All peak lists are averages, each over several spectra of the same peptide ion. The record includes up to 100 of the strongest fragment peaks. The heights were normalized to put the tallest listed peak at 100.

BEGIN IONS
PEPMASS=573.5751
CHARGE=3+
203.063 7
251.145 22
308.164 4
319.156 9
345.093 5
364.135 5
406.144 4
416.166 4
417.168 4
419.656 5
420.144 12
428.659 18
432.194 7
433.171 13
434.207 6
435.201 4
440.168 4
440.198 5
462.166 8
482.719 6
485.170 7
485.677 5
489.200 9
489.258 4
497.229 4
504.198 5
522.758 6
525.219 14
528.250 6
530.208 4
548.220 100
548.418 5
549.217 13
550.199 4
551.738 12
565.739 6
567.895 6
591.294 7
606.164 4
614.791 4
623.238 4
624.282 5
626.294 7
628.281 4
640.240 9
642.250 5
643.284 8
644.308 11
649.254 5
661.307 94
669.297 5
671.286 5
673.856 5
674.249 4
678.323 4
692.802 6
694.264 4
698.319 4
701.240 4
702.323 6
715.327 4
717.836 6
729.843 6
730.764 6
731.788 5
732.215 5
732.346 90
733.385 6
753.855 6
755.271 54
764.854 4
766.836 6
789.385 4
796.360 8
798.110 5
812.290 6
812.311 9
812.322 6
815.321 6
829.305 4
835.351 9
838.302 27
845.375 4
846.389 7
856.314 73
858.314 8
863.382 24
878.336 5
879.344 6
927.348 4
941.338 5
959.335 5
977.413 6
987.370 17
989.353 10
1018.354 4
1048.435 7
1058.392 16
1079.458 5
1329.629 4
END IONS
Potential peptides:
1. HIGGC[Carbamidomethyl]DDTMALN[Deamidated]NDGK, toss-up
2. HIGGC[Carbamidomethyl]DDTMALNN[Deamidated]DGK, toss-up
The peaks do not settle the modification site.
Peak identities for the first candidate: y3 +DGK (319.156), y5 +N[Deamidated]N (548.220), y6 +L (661.307), y7 +A (732.346), y8 +M (863.382), y8²⁺ (432.194), y9²⁺ +T (482.719), y10 +D (1079.458), b2 +HI (251.145), b3 +G (308.164), b5 +GC[Carbamidomethyl] (525.219), b6 +D (640.240), b7 +D (755.271), b8 +T (856.314), b8²⁺ (428.659), b9 +M (987.370), b10 +A (1058.392), y4-NH3 (416.166), y5-H2O (530.208), y6-H2O (643.284), y7-NH3 (715.327), y8-H2O (845.375), b8-H2O (838.302), b8-H2O²⁺ (419.656), b9-H2O²⁺ (485.170), a5 (497.229), p-NH3³⁺ (567.895), b9-H2O²⁺ 13C (485.677), y5 13C (549.217)

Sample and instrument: Source species: Zea mays. The method of fragmentation was CID.